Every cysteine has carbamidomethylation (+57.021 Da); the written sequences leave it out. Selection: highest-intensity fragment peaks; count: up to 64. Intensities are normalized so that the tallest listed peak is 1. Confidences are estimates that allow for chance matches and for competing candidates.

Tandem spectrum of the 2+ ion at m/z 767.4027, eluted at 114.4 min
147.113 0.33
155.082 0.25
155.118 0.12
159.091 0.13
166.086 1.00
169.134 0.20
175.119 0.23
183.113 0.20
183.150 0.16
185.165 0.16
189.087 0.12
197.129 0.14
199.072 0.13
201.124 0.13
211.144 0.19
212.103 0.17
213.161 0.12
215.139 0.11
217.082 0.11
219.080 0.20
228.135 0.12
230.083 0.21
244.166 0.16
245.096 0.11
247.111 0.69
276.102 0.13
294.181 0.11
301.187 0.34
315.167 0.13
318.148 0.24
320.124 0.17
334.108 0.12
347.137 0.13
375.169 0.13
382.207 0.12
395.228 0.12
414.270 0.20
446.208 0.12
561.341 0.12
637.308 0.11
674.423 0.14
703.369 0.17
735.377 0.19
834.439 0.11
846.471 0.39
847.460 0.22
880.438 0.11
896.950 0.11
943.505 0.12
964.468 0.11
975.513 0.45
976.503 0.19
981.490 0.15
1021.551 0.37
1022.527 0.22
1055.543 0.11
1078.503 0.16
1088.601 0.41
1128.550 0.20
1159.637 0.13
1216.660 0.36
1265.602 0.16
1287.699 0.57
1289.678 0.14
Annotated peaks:
m/z 147.113: y1 +K
m/z 244.166: y2 +P
m/z 301.187: y3 +G
m/z 414.270: y4 +I
m/z 561.341: y5 +F
m/z 674.423: y6 +I
m/z 395.228: y7++ +D
m/z 846.471: y8 +G
m/z 975.513: y9 +E
m/z 1088.601: y10 +L
m/z 1159.637: y11 +A
m/z 1216.660: y12 +G
m/z 1287.699: y13 +A
m/z 247.111: b2 +VM[+15.9949]
m/z 318.148: b3 +A
m/z 375.169: b4 +G
m/z 446.208: b5 +A
m/z 183.113: b2-CH4SO
m/z 382.207: b5-CH4SO
m/z 276.102: int(M[+15.9949]AG)
m/z 347.137: int(M[+15.9949]AGA)
Proposed peptide: VM[+15.9949]AGALEGDIFIGPK (prob. 50%); VM[+15.9949]AGALEGDLFIGPK (prob. 50%)
Mass alone cannot separate the I and L versions.
Observed mass: 1532.791 Da

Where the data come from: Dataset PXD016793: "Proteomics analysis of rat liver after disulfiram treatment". Taxonomy: Rattus norvegicus. Recorded for this sample: strain: Sprague-Dawley; material: liver; treatment: none (standard diet alone); dose: 0 mg/kg body weight; medium: standard diet; time: 12 weeks. Proteins were subjected to digestion with trypsin. Mass spectrometer: Q Exactive. Fragmentation method: HCD.